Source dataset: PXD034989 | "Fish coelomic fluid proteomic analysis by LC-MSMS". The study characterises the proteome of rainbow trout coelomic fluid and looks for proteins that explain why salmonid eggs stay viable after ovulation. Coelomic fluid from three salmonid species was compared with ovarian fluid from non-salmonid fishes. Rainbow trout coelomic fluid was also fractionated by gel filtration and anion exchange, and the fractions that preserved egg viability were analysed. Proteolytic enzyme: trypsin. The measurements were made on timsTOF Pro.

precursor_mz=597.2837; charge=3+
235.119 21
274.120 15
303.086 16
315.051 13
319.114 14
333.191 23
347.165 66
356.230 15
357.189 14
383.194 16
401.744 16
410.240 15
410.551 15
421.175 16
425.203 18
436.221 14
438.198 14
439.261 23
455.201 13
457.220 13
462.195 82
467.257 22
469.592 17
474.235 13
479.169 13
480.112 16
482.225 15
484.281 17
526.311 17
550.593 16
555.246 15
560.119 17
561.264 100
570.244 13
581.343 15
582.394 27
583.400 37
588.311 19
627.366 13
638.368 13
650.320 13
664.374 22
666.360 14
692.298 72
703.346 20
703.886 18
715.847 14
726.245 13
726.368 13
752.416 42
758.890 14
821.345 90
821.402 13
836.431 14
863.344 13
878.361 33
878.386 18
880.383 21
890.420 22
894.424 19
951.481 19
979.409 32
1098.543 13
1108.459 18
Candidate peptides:
- KQLNPTETGEMVDGDR [high, 99%]
Modifications: none
Molecular formula: C72H120N22O29S
Monoisotopic mass: 1788.8312 Da
Precursor error: -1.1 ppm
Share of listed intensity explained: 42%
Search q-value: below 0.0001
Order not fixed by the main ion series: K1-N4, G14-R16
Ion assignments:
y3	347.165
y4	462.195
b4-NH3	467.257
b4	484.281
y5	561.264
b5	581.343
b6-H2O	664.374
y6	692.298
y7	821.345
y8	878.361
b9-H2O	951.481
y9	979.409
b10	1098.543
y10	1108.459